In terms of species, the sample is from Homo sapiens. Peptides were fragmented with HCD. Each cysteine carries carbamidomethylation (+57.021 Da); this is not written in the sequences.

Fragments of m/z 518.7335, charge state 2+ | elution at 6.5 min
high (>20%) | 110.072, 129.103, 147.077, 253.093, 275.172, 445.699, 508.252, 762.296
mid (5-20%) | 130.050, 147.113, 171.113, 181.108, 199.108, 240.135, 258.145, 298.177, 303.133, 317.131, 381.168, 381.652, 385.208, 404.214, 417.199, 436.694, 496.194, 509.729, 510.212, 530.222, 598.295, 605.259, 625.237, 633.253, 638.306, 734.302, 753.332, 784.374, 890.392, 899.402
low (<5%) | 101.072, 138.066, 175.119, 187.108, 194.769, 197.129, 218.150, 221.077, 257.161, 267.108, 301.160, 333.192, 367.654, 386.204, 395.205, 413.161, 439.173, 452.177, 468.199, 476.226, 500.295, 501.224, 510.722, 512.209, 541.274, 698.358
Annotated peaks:
immonium Q: 101.072
immonium H: 110.072
y1-NH3+: 130.050
y1+: 147.077
b2+: 253.093
y2-H2O+: 257.161
y2-NH3+: 258.145
int HE: 267.108
y2+: 275.172
b5++: 317.131
int WGH: 381.168
b6++: 381.652
y3-H2O+: 386.204
int HEK: 395.205
y3+: 404.214
b7-H2O++: 436.694
b3+: 439.173
b7++: 445.699
a4+: 468.199
b4+: 496.194
precursor-H2O++: 509.729
int WGHE: 510.212
y4+: 541.274
y5+: 598.295
a5+: 605.259
b5+: 633.253
a6+: 734.302
b6+: 762.296
y6+: 784.374
b7+: 890.392
y7+: 899.402
Shortlist: {"HDWGHEKQ": 0.99}
Elemental formula: C45H61N15O14
Calculated mass: 1035.4522 Da
Share of listed intensity explained: 63%
Source protein: Kininogen-1 (KNG1, P01042)
Organism: Homo sapiens
Observed mass: 1035.452 Da
Residues the ladder does not order: none